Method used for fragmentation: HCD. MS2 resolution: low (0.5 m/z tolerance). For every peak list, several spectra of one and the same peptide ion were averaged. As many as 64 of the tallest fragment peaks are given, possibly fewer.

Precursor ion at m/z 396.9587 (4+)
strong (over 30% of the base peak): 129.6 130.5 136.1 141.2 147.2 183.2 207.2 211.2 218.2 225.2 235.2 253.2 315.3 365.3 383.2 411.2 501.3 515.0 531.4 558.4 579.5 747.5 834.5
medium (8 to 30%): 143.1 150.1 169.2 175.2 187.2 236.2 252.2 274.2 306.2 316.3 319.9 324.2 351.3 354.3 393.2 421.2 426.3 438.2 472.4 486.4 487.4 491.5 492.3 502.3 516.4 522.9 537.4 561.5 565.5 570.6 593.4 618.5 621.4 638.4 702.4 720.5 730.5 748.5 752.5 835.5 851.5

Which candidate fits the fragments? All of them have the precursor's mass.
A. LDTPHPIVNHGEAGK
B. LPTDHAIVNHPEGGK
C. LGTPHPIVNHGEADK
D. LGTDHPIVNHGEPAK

It is D, LGTDHPIVNHGEPAK. Ion types: b and y; matched: 3 for A, 6 for B, 5 for C and 15 for D.

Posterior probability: 0.99
Assigned peaks: 147.2 y1 | 218.2 y2 | 315.3 y3 | 319.9 y6++ | 426.3 y8++ or y4-H2O | 501.3 y5 | 502.3 y5 13C | 531.4 y10++ | 593.4 a6 | 621.4 b6 | 638.4 y6 | 752.5 y7 | 851.5 y8